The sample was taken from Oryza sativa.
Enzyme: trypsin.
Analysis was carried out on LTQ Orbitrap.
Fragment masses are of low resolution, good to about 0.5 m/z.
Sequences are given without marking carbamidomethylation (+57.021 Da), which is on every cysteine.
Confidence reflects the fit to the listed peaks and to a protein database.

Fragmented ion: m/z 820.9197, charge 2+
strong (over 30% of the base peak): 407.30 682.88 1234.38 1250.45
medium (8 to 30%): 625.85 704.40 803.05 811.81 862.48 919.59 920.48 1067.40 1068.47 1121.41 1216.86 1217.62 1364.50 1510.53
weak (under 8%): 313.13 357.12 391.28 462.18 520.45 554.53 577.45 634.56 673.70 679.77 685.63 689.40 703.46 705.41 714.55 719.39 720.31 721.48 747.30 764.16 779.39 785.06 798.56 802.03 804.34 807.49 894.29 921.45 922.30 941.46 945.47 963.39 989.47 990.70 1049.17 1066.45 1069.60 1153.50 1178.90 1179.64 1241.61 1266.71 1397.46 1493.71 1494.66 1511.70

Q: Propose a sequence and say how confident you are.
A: LYNPYQDLNIPYK (prob. 99%)

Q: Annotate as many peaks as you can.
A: 391.28 is b(3); 407.30 is y(3); 577.45 is y(9)²⁺; 625.85 is y(10)²⁺; 682.88 is y(11)²⁺; 747.30 is y(6); 779.39 is b(6); 811.81 is parent-H2O²⁺; 862.48 is y(7); 894.29 is b(7); 989.47 is b(8)-H2O; 1121.41 is b(9); 1153.50 is y(9); 1217.62 is b(10)-NH3; 1234.38 is b(10); 1250.45 is y(10); 1364.50 is y(11); 1494.66 is b(12); 1510.53 is y(12)-NH3; 1511.70 is y(12)-NH3 13C

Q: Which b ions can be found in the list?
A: b3, b6, b7, b9, b10 and b12.